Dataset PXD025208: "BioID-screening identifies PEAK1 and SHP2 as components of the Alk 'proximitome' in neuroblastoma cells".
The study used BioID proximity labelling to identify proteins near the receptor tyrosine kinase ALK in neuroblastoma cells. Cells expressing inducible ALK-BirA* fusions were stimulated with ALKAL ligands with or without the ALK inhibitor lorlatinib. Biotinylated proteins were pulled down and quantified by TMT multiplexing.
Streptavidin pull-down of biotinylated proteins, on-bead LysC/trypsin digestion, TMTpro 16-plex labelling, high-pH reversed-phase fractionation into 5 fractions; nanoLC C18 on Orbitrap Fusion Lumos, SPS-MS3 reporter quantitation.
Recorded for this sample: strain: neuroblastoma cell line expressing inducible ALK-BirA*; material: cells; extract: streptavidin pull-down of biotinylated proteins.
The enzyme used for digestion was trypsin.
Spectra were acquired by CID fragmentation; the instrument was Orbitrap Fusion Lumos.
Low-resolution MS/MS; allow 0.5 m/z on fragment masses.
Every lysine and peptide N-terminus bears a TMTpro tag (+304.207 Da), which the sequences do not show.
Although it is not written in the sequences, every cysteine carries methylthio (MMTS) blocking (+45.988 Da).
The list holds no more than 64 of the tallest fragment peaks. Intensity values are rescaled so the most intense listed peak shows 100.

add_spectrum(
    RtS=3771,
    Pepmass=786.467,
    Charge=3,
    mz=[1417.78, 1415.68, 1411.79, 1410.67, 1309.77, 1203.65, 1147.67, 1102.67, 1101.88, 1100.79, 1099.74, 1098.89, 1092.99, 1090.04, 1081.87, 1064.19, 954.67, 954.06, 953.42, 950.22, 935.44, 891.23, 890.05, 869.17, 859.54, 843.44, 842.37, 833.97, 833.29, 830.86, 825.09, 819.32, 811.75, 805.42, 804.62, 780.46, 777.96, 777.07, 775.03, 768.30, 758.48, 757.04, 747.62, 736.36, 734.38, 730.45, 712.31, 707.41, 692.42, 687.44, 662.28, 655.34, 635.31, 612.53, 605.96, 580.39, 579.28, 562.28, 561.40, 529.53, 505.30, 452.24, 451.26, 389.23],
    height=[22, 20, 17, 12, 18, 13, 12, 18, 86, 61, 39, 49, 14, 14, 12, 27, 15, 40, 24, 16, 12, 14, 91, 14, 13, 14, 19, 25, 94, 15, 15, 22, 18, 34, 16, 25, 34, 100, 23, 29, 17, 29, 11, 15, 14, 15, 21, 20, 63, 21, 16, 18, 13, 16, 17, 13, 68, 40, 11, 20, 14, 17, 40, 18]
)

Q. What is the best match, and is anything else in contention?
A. SKEQEVNELLQK
Estimated confidence: very strong, 99%

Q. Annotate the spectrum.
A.
- 451.26: y1
- 452.24: y1 iso1
- 562.28: y2-NH3
- 579.28: y2
- 580.39: y2 iso1
- 605.96: b5²⁺
- 655.34: b6²⁺
- 692.42: y3
- 712.31: b7²⁺
- 758.48: y10-H2O²⁺
- 777.07: b8²⁺
- 780.46: precursor-H2O³⁺
- 805.42: y4
- 833.29: b9²⁺
- 890.05: b10²⁺
- 935.44: b3-H2O
- 953.42: b3
- 954.06: b11²⁺
- 1147.67: y7
- 1309.77: b6

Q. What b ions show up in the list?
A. b3, b5, b6, b7, b8, b9, b10 and b11.

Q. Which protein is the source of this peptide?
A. Ankycorbin (RAI14, Q9P0K7), residues 844 to 855.